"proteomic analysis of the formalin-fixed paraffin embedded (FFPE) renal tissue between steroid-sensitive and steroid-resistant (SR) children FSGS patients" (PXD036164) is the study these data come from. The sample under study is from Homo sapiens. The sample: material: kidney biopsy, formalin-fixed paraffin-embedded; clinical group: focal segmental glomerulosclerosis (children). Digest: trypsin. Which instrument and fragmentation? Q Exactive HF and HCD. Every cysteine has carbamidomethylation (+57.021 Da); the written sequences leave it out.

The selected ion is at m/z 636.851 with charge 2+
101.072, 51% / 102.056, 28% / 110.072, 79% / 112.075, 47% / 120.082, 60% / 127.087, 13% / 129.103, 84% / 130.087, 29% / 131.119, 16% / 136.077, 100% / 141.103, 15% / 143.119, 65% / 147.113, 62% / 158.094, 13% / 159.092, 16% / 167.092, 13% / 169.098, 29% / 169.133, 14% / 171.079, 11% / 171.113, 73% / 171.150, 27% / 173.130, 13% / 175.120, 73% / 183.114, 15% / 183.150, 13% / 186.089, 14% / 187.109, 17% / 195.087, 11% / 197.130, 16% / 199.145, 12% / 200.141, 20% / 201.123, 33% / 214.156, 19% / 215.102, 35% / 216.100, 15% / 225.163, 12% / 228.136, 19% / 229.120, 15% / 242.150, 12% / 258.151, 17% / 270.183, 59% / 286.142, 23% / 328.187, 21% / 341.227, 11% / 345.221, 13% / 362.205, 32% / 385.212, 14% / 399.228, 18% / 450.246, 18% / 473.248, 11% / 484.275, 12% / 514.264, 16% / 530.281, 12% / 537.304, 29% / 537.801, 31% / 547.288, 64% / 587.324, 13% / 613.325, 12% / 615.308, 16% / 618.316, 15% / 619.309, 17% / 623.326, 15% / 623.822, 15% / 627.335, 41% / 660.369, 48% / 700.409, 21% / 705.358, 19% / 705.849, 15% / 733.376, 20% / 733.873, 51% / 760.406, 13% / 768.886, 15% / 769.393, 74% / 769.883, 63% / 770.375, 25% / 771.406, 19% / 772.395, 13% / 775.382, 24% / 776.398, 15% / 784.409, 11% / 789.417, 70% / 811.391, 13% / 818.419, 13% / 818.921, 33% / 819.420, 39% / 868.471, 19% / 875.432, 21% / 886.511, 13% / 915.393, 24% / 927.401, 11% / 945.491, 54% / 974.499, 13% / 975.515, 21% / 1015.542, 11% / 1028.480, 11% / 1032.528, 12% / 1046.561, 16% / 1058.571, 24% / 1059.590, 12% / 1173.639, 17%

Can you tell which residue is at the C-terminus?
K, that is, lysine.

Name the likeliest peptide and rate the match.
VDLK[+27.9949]ELGQSQK, probability 0.90

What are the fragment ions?
101.072 -> Imm-Q, 102.056 -> Imm-E, 129.103 -> y1-H2O, 130.087 -> y1-NH3, 147.113 -> y1, 187.109 -> a2, 215.102 -> b2, 328.187 -> b3, 362.205 -> y3, 473.248 -> y8++, 484.275 -> b4, 547.288 -> y5, 613.325 -> b5, 660.369 -> y6, 771.406 -> y7-H2O, 772.395 -> y7-NH3, 789.417 -> y7, 945.491 -> y8, 1058.571 -> y9

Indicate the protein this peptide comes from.
Na(+)/H(+) exchange regulatory cofactor NHE-RF3 (PDZK1, Q5T2W1), residues 100 to 110.

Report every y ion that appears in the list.
y1, y3, y5, y6, y7, y8 and y9.

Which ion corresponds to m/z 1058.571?
The peak at m/z 1058.571 is assigned to y9, which represents the last 9 residues (LKELGQSQK), charge 1+.